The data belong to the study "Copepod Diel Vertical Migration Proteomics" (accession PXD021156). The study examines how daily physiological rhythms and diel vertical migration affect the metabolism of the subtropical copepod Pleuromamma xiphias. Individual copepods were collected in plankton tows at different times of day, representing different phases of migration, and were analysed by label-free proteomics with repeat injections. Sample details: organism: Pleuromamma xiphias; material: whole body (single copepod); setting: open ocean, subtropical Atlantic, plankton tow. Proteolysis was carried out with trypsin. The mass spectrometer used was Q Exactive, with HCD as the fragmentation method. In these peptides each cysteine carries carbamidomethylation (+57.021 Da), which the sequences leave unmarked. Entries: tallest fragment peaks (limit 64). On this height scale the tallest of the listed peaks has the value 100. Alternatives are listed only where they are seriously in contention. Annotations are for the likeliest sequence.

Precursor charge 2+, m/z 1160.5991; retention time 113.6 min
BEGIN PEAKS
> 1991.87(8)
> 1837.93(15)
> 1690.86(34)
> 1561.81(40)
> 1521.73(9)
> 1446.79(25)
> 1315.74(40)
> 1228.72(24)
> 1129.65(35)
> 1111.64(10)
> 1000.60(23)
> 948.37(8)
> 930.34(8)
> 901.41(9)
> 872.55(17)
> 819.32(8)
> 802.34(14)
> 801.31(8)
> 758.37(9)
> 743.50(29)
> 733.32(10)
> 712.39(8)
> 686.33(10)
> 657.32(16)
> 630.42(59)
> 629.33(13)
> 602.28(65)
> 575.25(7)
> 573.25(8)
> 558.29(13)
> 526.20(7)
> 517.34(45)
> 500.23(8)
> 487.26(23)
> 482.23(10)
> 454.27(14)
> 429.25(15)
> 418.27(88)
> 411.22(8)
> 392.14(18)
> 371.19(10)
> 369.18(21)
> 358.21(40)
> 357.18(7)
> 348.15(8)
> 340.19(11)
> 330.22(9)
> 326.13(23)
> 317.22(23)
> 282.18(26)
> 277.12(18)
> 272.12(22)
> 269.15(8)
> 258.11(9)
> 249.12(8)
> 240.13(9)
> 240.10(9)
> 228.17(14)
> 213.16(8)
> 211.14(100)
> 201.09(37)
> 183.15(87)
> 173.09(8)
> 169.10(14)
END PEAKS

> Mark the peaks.
317.22 → y3 +GIK
418.27 → y4 +T
517.34 → y5 +V
630.42 → y6 +L
743.50 → y7 +I
872.55 → y8 +E
1000.60 → y9 +Q
201.09 → b2 +AE
272.12 → b3 +A
369.18 → b4 +P
1111.64 → y10-17
173.09 → a2
371.19 → QEI internal

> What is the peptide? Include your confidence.
AEAPEFTEMSVQQEILVTGIK - 90%